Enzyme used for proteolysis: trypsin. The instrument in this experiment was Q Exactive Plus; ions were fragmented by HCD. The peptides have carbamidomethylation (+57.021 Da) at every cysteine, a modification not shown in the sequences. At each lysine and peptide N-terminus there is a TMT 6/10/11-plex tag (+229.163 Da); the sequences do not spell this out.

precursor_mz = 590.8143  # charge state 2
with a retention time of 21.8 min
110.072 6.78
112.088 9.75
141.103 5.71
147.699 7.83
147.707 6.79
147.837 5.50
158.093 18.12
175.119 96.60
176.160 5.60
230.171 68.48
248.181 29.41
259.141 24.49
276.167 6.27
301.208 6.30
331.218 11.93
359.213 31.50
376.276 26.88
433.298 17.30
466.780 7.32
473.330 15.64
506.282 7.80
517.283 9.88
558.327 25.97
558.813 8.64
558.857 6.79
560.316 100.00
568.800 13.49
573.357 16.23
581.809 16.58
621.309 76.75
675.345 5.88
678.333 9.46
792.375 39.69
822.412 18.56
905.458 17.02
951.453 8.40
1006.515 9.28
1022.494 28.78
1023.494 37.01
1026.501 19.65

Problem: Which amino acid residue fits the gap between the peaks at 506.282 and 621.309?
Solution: Delta = 115.027; match: aspartate (D) (residue mass 115.027).

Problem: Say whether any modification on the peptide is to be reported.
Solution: No.

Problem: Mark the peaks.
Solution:
m/z 175.119: y1 +R
m/z 276.167: y2 +T
m/z 560.316: y5 +GNL
m/z 675.345: y6 +D
m/z 822.412: y7 +F
m/z 359.213: b1 +E
m/z 506.282: b2 +F
m/z 621.309: b3 +D
m/z 678.333: b4 +G
m/z 792.375: b5 +N
m/z 905.458: b6 +L
m/z 1006.515: b7 +T
m/z 158.093: y1-NH3
m/z 259.141: y2-NH3
m/z 331.218: a1
m/z 581.809: p-H2O++
m/z 112.088: R-NH3 immonium
m/z 230.171: cleaved tag

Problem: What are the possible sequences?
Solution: EFDGNLTR (prob. 0.99)

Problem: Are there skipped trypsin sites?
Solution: No missed cleavages.

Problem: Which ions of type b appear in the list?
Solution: b1, b2, b3, b4, b5, b6 and b7.